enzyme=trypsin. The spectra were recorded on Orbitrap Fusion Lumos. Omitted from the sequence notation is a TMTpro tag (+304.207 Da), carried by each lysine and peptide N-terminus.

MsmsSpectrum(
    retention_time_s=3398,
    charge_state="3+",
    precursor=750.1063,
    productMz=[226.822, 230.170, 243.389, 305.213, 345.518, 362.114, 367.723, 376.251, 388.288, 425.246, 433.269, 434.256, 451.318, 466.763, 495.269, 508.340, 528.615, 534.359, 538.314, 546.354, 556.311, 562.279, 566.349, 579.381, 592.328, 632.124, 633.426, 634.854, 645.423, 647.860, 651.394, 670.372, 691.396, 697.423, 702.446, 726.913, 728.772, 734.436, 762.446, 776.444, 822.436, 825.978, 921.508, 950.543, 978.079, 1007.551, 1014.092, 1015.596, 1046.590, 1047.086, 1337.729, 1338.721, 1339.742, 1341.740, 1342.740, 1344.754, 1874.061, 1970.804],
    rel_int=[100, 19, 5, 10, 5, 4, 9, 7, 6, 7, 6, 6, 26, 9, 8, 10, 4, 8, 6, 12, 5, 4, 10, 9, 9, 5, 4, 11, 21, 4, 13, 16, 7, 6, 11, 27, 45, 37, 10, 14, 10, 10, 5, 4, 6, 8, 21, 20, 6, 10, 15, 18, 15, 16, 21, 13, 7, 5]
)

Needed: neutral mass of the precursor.
First m/z − 1.00728, then × 3: 2247.297 Da.

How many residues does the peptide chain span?
Its length is 12 residues.

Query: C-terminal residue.
Lysine [K].

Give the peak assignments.
451.32 [y1 +K], 697.42 [y3 +VM(ox)], 434.26 [b1 +E], 592.33 [b3 +TG], 634.85 [b6^2 +EKD], 1339.74 [b7 +A], 670.37 [b7^2], 726.91 [b8^2 +L], 776.44 [b9^2 +V], 825.98 [b10^2 +V], 534.36 [y2-CH4SO], 633.43 [y3-CH4SO], 728.77 [precursor-CH4SO^3], 305.21 [tag ion]

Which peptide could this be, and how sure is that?
#1 ETGEKDALVVM(ox)K, 0.99
Likely co-fragmented peptide: ATDVMVAGK (2+, m/z 750.44): 508.34 [y2], 579.38 [y3], 691.40 [b4], 822.44 [b5], 921.51 [b6]